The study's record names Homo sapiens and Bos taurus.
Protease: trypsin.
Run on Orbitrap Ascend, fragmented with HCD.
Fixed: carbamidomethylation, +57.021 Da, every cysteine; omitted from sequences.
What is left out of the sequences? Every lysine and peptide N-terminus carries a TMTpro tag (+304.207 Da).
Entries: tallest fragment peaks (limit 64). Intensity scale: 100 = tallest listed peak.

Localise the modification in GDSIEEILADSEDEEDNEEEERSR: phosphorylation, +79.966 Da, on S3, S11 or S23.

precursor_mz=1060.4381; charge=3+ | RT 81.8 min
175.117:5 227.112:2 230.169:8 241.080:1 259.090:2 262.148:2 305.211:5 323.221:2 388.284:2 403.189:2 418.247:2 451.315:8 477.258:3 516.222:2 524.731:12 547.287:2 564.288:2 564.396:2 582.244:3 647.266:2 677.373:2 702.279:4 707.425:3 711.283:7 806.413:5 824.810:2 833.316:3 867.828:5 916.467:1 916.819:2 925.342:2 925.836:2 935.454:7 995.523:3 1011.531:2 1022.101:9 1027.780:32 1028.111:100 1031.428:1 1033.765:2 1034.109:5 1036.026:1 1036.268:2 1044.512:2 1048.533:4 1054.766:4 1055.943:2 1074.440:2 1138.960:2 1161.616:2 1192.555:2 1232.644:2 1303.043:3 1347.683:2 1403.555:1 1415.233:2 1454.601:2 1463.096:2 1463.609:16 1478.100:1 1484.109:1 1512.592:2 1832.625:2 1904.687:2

The position is S11, as in GDSIEEILADS(ph)EDEEDNEEEERSR. When tested against b5 at 806.413, b6 at 935.454 and b7 at 1048.533, the placement at S11 holds and the placement at S3 does not. Agreement with y8 2+ at 524.731, y11 2+ at 711.283 and y13 2+ at 833.316 is found for S11 but not for S23.

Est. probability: 0.99
Identified fragments: 175.117 -> y1, 262.148 -> y2, 305.211 -> tag ion, 403.189 -> y6 2+, 418.247 -> y3, 477.258 -> b2, 516.222 -> y8-NH3 2+, 524.731 -> y8 2+, 547.287 -> y4, 564.288 -> b3, 582.244 -> y9 2+, 677.373 -> b4, 702.279 -> y11-H2O 2+, 711.283 -> y11 2+, 806.413 -> b5, 824.810 -> y13-NH3 2+, 833.316 -> y13 2+, 867.828 -> y14-H3PO4 2+, 916.819 -> y14 2+, 925.342 -> y15-H3PO4 2+, 925.836 -> y15-H3PO4 2+ isotope, 935.454 -> b6, 1027.780 -> precursor-H3PO4 3+, 1028.111 -> precursor-H3PO4 3+ isotope, 1031.428 -> y8-NH3, 1048.533 -> b7, 1054.766 -> precursor-NH3 3+, 1161.616 -> b8, 1303.043 -> y22-H3PO4 2+, 1347.683 -> b10, 1403.555 -> y11-H2O, 1832.625 -> y14